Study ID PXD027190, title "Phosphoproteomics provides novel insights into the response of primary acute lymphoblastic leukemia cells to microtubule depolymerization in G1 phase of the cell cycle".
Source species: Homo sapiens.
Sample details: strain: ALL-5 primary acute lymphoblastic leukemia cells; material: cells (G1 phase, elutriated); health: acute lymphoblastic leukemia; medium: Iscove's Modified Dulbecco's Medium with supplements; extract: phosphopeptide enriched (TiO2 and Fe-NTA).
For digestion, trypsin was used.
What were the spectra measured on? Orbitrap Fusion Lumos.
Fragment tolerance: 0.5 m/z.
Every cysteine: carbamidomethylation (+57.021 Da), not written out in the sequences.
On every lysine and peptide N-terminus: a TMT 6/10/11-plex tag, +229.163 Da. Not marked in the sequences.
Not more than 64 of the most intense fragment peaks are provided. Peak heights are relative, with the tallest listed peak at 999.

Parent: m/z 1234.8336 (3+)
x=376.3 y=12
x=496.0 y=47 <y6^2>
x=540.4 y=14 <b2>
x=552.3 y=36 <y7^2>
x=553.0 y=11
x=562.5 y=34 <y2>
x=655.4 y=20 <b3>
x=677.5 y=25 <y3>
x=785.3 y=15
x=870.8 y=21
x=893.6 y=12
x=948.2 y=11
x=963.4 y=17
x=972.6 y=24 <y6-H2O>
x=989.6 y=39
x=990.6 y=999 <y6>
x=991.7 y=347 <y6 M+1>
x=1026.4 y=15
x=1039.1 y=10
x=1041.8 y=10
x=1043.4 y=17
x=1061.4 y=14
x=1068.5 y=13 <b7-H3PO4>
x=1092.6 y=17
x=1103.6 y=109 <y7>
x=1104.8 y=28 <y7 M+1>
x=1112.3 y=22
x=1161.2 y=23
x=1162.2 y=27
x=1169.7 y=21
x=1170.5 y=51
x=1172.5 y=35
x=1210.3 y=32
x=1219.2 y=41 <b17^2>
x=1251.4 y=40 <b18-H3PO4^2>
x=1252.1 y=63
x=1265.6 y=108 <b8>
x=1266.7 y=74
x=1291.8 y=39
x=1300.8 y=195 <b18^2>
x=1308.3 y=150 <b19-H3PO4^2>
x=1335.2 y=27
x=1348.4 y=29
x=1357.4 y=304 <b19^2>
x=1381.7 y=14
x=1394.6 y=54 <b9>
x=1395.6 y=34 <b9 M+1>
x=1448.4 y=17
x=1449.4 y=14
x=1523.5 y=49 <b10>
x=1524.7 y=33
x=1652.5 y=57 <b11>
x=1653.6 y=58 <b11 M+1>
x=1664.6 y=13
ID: YFDTNS(ph)EVEEES(ph)EEDEDYIPSEDWK, probability 80%; or YFDT(ph)NSEVEEES(ph)EEDEDYIPSEDWK, probability 20%
The doubt is over which residue is modified.
Taxon: Homo sapiens